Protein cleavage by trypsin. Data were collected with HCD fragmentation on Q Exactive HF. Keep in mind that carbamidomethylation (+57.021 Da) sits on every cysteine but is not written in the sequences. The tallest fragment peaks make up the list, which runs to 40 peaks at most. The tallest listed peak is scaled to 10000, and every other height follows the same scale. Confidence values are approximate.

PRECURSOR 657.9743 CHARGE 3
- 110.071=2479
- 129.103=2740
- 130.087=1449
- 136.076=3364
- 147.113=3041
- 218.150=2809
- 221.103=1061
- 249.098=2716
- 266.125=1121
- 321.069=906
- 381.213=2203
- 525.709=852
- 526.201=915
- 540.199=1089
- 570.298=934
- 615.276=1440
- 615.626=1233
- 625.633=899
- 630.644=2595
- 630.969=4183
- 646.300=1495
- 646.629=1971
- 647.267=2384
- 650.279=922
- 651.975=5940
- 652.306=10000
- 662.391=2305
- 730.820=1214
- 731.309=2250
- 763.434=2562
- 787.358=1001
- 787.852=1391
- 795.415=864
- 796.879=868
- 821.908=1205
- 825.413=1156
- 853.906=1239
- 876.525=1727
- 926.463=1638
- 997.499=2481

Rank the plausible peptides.
QHNNCM(ox)ASHLTPAIYAK - 99%

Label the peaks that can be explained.
  110.071 imm H
  129.103 y1-H2O
  130.087 y1-NH3
  136.076 imm Y
  147.113 y1
  218.150 y2
  249.098 b2-NH3
  266.125 b2
  381.213 y3
  540.199 b9-NH3^2
  651.975 prec-H2O^3
  652.306 prec-NH3^3
  662.391 y6
  730.820 b13-H2O^2
  731.309 b13-NH3^2
  763.434 y7
  787.358 b14-H2O^2
  787.852 b14-NH3^2
  796.879 y14^2
  821.908 y15-CH4SO^2
  853.906 y15^2
  876.525 y8

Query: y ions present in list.
y1, y2, y3, y6, y7, y8, y14 and y15.